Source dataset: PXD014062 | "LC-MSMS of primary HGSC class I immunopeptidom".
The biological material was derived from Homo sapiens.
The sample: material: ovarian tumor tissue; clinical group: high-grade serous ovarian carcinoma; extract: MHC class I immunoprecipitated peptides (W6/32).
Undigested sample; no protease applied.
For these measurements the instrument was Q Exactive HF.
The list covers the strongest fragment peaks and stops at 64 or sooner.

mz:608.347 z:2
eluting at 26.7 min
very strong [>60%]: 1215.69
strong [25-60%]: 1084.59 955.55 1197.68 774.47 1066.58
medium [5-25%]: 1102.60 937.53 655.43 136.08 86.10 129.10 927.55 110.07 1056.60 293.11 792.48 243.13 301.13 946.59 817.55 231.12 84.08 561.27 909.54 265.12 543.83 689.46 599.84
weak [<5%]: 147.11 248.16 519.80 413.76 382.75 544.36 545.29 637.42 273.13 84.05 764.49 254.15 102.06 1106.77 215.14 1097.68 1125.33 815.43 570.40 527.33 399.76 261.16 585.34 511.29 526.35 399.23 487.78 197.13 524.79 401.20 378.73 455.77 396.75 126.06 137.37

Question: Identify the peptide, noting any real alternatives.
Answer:
#1 ELRKKHYEL, probability 99%

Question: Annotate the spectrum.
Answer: {"immonium E-H2O": 84.05, "immonium K-NH3": 84.08, "immonium L/I": 86.10, "a1": 102.06, "immonium H": 110.07, "immonium Y": 136.08, "a2": 215.14, "b2": 243.13, "internal YE-CO": 265.12, "internal HY-CO": 273.13, "internal YE": 293.11, "internal HY": 301.13, "b6(2+)": 396.75, "b3": 399.23, "b4": 527.33, "y8(2+)": 543.83, "y4": 561.27, "b5-H2O": 637.42, "b5": 655.43, "a6": 764.49, "b6-H2O": 774.47, "b6": 792.48, "a7": 927.55, "b7-H2O": 937.53, "b7": 955.55, "a8": 1056.60, "b8-H2O": 1066.58, "b8": 1084.59, "precursor": 1215.69}